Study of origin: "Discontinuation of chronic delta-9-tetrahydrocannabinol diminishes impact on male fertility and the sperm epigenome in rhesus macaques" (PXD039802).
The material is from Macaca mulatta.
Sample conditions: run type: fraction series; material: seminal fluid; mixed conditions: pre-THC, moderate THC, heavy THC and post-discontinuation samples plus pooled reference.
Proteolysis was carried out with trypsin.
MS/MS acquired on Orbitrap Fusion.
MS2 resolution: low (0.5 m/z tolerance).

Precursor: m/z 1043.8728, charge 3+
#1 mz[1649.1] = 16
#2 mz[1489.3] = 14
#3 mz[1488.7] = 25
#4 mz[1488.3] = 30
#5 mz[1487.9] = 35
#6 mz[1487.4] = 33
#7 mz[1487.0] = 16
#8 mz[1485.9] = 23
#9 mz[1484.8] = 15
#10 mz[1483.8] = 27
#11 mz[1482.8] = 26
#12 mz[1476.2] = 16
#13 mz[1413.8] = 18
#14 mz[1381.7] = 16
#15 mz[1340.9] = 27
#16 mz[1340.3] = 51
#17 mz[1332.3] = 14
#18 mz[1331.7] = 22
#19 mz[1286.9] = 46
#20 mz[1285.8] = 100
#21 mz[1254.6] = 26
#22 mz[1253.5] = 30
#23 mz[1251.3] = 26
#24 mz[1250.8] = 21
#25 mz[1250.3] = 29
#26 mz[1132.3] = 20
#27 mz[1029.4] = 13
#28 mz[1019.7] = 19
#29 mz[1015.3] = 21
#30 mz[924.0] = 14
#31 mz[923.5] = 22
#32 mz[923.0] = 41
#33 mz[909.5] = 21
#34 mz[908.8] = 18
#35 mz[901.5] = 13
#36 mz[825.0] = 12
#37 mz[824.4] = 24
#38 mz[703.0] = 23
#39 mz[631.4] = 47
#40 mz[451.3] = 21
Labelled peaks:
| m/z | ion |
|---|---|
| 451.3 | y1 +K(+304.21) |
| 1285.8 | y8 |
| 1250.3 | y18++ |
| 631.4 | b2 +(+304.21)-YY |
| 1019.7 | b5 +PYQ |
| 1253.5 | b7 +SF |
| 1381.7 | b8 +Q |
| 1482.8 | b9 +T |
| 923.0 | b12++ +PQH |
| 1015.3 | b14++ +PS |
| 1340.3 | b19++ |
| 824.4 | y11++ or y4-NH3 |
| 1254.6 | b7 isotope |
| 1286.9 | y8 isotope |
| 1483.8 | b9 isotope |
Candidate: (+304.21)-YYPYQSFQTPQHPSFLFQDK(+304.21)
Posterior probability: 90%
Theoretical neutral mass: 3128.5893 Da
Precursor mass error: +2.3 ppm
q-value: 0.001
Observed mass: 3128.597 Da
Order not shown by the fragments: Y1-Y2, P3-Q5, S6-F7, P10-H12, P13-S14, F15-D19